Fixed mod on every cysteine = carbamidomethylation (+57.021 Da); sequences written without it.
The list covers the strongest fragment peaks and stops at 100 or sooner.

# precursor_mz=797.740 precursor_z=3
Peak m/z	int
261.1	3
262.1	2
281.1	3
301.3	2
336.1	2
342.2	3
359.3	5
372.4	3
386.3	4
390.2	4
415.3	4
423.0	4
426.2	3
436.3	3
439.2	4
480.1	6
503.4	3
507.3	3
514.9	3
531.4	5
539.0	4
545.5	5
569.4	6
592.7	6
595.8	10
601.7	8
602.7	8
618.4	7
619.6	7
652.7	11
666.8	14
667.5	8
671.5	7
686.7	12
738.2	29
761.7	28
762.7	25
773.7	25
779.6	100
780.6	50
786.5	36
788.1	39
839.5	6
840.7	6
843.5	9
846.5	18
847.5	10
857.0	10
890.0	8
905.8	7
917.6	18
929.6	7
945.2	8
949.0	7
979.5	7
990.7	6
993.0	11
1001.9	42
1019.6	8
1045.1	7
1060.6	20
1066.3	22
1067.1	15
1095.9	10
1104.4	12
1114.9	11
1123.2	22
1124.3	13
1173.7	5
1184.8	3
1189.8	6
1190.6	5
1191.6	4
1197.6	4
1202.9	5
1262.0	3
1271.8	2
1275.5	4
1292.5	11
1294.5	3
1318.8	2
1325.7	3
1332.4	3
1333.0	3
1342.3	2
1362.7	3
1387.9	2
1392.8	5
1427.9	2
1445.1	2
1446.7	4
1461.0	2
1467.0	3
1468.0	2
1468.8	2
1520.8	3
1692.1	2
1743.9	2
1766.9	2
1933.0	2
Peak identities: y2 at 261.1; y3-H2O at 372.4; y3 at 390.2; y4 at 503.4; b10 2+ at 545.5; y10 2+ at 595.8; y5 at 618.4; b12 2+ at 666.8; b13 2+ at 738.2; b14 2+ at 773.7; y7 at 846.5; y7 isotope at 847.5; y8 at 917.6; b17 2+ at 945.2; a9 at 990.7; b18 2+ at 1001.9; y9 at 1060.6; b19 2+ at 1066.3; y19 2+ at 1104.4; b20 2+ at 1123.2; b11-H2O at 1184.8; y10 at 1189.8; y10 isotope at 1190.6; b11 at 1202.9
Leading candidate: LASYLDKVQALEE(me)ANNDLENK
Probability correct: 75%
Lower-ranked matches: LASYLDKVQALE(me)EANNDLENK (15%)
These differ only in where the modification sits.
Source protein: Keratin, type I cytoskeletal 9 (KRT9, P35527)

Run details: Organism(s): Populus tremula x Populus alba. Sample conditions: strain: INRA 717-1B4; material: leaf; extract: chitin bead affinity pull-down, SDS-PAGE gel slice in-gel tryptic digest. Proteins were cut into peptides with trypsin. Tandem mass spectra were obtained on LTQ Orbitrap Velos. Fragments were measured at unit resolution, so match them within 0.5 m/z.